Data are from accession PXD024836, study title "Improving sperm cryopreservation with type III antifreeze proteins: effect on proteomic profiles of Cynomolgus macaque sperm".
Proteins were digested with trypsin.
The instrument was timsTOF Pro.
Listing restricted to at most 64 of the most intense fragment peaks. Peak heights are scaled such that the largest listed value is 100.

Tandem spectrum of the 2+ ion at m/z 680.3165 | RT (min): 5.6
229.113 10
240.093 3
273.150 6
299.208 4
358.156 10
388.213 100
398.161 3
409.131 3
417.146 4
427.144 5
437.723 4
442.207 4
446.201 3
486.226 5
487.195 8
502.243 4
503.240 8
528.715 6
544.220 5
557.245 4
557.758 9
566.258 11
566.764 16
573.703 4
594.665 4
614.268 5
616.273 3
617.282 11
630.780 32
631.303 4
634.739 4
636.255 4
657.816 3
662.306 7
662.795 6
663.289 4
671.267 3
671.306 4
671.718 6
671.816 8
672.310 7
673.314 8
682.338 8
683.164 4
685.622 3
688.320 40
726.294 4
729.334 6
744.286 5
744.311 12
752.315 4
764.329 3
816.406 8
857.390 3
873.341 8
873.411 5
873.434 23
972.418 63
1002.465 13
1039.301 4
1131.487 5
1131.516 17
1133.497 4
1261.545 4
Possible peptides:
1. VEEEGKGQDPSGK (99%)
Mods: none; Elemental formula: C55H90N16O24; Explained intensity: 66%; Neutral mass: 1358.618 Da; Peptide ends: one end was not made by the enzyme
Labelled peaks: y4 = 388.21, b9 = 972.42, y7 = 688.32, y12^2+ = 630.78, y9 = 873.43, y11 = 1131.52, y10 = 1002.47, y11^2+ = 566.26, b2 = 229.11, b3 = 358.16, y11-NH3^2+ = 557.76, b4 = 487.20, y8 = 816.41, y5 = 503.24, b6 = 672.31, b7 = 729.33, y3-H2O = 273.15, b5 = 544.22, y6-NH3 = 614.27, y11-H2O^2+ = 557.25, y6 = 631.30, parent-H2O^2+ = 671.31, int(GQDP) = 398.16, b8 = 857.39